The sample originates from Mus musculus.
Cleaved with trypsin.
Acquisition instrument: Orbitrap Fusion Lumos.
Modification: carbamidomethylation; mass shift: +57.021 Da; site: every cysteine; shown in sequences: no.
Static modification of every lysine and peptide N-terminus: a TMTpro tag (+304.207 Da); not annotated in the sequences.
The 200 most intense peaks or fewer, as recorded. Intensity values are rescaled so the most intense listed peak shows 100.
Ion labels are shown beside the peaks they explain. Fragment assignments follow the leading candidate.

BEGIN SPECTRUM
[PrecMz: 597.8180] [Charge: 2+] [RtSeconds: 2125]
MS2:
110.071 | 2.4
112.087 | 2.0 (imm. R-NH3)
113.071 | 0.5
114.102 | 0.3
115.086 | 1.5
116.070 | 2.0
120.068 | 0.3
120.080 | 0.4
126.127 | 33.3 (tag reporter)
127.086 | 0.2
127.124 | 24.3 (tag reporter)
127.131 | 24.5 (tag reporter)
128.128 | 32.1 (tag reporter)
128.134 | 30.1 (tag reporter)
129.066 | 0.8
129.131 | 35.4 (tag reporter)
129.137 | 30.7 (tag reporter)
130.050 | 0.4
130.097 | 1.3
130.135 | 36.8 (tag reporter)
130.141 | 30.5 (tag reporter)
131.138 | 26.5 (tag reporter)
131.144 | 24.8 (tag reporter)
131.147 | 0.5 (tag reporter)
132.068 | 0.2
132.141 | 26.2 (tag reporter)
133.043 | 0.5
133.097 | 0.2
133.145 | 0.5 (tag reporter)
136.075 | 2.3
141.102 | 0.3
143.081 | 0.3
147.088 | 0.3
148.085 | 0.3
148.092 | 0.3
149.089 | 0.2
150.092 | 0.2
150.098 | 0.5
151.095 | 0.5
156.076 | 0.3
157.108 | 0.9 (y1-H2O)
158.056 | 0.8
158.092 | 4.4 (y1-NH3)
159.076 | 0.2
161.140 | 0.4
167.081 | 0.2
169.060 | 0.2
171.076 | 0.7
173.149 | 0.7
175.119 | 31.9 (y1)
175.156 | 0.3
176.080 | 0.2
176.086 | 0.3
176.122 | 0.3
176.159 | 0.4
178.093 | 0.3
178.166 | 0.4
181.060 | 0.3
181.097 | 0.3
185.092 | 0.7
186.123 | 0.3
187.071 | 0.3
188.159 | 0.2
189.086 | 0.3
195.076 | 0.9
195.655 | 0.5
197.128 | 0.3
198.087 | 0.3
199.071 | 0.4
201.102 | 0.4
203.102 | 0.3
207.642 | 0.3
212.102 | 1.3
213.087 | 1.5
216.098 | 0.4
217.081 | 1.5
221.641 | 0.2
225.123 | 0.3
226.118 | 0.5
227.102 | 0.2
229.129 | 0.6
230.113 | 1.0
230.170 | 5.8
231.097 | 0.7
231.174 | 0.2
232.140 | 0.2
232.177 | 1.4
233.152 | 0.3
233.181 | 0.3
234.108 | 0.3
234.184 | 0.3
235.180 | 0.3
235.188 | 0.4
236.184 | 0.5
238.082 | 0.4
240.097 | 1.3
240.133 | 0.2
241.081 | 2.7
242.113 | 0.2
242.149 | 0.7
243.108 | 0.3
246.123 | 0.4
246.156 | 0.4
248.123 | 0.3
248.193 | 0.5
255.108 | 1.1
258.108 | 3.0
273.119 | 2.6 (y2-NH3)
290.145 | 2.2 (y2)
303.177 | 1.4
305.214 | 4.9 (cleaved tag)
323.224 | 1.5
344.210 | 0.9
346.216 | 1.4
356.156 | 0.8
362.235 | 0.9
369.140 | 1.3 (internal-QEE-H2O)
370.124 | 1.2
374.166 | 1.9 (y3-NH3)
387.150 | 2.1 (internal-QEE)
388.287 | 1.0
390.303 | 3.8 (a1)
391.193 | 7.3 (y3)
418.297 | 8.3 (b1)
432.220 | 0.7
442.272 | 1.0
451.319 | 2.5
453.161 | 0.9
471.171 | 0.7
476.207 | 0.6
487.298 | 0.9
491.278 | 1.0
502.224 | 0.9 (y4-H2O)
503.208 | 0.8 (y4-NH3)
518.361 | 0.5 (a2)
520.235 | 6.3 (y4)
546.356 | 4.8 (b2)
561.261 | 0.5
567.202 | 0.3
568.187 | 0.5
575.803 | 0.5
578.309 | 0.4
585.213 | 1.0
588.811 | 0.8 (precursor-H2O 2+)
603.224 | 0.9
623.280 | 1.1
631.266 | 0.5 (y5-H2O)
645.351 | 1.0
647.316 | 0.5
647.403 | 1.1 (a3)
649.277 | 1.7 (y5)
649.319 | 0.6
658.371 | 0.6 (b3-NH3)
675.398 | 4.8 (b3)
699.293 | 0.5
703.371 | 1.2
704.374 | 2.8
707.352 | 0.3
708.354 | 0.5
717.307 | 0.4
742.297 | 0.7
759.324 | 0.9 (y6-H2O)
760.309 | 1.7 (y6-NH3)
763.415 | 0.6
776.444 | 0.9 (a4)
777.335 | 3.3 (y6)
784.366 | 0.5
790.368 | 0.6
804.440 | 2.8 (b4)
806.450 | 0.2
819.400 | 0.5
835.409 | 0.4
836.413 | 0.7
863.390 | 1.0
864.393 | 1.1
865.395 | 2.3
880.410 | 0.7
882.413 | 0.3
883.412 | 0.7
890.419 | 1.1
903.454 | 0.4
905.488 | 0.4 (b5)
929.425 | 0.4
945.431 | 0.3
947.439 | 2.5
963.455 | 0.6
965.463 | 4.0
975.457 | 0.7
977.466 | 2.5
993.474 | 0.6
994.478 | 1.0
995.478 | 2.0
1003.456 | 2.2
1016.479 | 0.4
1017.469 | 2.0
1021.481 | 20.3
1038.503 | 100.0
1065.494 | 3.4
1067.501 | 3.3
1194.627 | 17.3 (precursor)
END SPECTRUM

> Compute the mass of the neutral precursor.
Neutral mass = 2 × (m/z − 1.00728) = 1193.621 Da.

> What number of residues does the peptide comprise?
The peptide has 7 residues.

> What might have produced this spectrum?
{"IQEETDR": "99%"}
Likely also present: ADSEQLAR (2+, m/z 597.33): y2 at 246.156, y4 at 487.298, b2 at 491.278, b3 at 578.309, y6 at 703.371, b4 at 707.352, b5 at 835.409